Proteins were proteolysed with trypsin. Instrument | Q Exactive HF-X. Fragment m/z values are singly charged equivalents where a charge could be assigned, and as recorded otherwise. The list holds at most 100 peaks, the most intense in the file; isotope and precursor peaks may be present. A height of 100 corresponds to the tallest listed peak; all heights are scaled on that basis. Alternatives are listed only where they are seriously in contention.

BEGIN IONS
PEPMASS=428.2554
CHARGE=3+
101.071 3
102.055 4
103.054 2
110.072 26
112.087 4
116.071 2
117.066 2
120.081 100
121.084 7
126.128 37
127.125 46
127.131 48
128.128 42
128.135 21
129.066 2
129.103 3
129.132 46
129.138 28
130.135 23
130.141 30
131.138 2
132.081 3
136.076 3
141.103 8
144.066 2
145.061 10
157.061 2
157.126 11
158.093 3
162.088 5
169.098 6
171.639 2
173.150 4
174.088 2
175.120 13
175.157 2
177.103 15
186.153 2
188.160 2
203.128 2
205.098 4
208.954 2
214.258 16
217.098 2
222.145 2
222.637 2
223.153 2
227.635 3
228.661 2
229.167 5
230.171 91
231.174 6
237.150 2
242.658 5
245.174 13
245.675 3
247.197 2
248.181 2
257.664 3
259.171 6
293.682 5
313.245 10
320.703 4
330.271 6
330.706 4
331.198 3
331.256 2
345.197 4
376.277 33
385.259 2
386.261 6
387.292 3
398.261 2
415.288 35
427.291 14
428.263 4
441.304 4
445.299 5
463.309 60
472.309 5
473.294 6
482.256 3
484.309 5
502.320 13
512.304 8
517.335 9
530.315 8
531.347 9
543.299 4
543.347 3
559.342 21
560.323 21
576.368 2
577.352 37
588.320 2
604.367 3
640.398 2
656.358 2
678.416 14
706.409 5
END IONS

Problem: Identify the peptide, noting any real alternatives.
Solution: GK[+229.1629]SGFNSK[+229.1629] - confident

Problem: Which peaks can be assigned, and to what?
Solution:
internal-SG-CO: 117.066
imm F: 120.081
imm F+i: 121.084
reporter: 126.128
reporter: 127.125
reporter: 127.131
reporter: 128.128
reporter: 128.135
reporter: 129.132
reporter: 129.138
reporter: 130.135
reporter: 130.141
reporter: 131.138
internal-SG: 145.061
internal-GF-CO: 177.103
internal-GF: 205.098
y(2)-H2O²⁺: 223.153
intact tag: 230.171
intact tag+i: 231.174
b(3)-H2O²⁺: 242.658
b(5)-NH3²⁺: 345.197
y(1): 376.277
a(2): 387.292
b(2)-NH3: 398.261
b(2): 415.288
y(2)-H2O: 445.299
y(2): 463.309
b(3)-H2O: 484.309
b(3): 502.320
a(4): 531.347
b(4): 559.342
y(3)-NH3: 560.323
y(3): 577.352
y(7)-H2O²⁺: 604.367
a(5): 678.416
b(5): 706.409

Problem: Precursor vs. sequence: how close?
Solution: Taking 428.2555 as the calculated m/z, the error equals -0.2 ppm.

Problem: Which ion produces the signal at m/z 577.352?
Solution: m/z 577.352 is due to y(3), that is, the last 3 residues (NSK), charge 1+.